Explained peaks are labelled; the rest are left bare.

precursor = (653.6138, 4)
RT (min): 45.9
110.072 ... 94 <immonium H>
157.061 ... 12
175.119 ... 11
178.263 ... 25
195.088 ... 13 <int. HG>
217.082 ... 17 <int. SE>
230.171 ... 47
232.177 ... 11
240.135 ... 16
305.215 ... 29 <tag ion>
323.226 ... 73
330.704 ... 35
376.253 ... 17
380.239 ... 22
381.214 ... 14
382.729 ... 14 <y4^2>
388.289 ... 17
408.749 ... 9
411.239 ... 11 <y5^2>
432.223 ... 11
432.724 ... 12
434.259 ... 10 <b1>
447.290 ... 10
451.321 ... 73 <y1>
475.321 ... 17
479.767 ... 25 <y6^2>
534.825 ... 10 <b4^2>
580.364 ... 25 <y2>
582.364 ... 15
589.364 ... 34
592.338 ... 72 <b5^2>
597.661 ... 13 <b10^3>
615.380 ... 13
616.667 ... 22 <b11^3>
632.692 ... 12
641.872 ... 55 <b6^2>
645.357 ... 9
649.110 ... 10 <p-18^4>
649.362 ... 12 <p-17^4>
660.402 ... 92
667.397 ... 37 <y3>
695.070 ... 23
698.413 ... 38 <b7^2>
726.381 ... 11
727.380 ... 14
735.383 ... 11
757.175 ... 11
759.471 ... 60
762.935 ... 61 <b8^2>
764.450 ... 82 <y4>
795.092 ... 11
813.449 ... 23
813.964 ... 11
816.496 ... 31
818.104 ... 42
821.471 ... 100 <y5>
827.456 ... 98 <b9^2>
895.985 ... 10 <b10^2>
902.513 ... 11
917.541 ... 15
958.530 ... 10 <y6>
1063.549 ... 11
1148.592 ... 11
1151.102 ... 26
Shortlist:
1. [+304.2071]-EMAK[+304.2071]DVIEEHGPSEK[+304.2071]: firm, 99%
Modified residues: a TMTpro tag on the N-terminus, a TMTpro tag on K4 and a TMTpro tag on K15 | Formula: C95[13C]21H190N22[15N]6O36S | Mass error: +4.4 ppm | Backbone bonds with an ion: 12 of 14 | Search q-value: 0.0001 | Neutral mass: 2610.426 Da

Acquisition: Material from Mus musculus was analysed. The protein sample was treated with trypsin for digestion. For these measurements the instrument was Orbitrap Fusion Lumos and fragmentation was done by HCD.